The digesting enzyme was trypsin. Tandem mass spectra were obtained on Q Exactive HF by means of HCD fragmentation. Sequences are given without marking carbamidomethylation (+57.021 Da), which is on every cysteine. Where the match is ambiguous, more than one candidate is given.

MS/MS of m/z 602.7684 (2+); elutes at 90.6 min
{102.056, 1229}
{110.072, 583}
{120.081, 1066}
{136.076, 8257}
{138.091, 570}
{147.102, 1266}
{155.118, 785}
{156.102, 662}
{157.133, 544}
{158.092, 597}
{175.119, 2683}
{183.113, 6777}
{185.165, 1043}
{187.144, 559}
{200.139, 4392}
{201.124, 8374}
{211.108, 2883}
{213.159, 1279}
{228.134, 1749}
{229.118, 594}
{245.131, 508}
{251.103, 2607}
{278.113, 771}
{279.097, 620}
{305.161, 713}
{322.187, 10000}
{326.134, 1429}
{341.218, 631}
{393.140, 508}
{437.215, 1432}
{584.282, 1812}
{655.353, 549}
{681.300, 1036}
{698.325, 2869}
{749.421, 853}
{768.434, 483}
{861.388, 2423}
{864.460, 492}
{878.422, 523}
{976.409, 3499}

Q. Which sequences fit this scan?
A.
1. EVDYNFDFR (confidence 99%)

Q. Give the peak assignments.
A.
- 175.119: y1
- 322.187: y2
- 437.215: y3
- 584.282: y4
- 698.325: y5
- 861.388: y6
- 976.409: y7
- 229.118: b2
- 158.092: y1-NH3
- 305.161: y2-NH3
- 681.300: y5-NH3
- 211.108: b2-H2O
- 326.134: b3-H2O
- 102.056: a1
- 201.124: a2
- 251.103: internal DY-CO
- 278.113: internal YN
- 279.097: internal DY
- 393.140: internal DYN
- 120.081: immonium F
- 136.076: immonium Y

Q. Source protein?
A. Dynein-1-beta heavy chain, flagellar inner arm I1 complex (DHC10, Q9MBF8), residues 3560 to 3568.

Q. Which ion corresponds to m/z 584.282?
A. Assignment for m/z 584.282: y4, i.e. the last 4 residues (FDFR), charge 1+.